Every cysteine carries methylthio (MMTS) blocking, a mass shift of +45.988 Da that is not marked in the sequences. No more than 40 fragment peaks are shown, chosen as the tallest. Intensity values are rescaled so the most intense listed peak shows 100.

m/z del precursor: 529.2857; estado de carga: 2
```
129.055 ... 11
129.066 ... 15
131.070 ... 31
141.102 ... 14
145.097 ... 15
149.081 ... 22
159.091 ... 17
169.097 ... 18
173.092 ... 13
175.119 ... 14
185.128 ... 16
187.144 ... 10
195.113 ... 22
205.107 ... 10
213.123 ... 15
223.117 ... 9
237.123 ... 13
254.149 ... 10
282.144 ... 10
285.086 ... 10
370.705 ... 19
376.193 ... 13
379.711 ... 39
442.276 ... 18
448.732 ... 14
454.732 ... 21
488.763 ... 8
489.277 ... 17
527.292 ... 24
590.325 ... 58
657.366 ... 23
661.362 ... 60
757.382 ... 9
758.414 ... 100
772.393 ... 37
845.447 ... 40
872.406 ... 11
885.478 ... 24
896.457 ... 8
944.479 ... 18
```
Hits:
  ATLDTNPGIR, probability 99%
Elemental formula: C44H76N14O16
Error: +0.4 ppm
Explained intensity: 17%
Bond coverage: 5 of 9
Source protein: Importin N-terminal domain-containing protein (AXG93_323s1010, A0A176VSE9)
Protein's organism: Marchantia polymorpha
Precursor neutral mass: 1056.557 Da
Order taken from the database: A1-T2, T5-N6, P7-I9
Labelled peaks: 145.097 -> a2 | 173.092 -> b2 | 175.119 -> y1 | 442.276 -> y4 | 657.366 -> y6 | 772.393 -> y7 | 885.478 -> y8

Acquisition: Species: Marchantia polymorpha. Proteolysis: trypsin. Instrument: Orbitrap Exploris 480, HCD.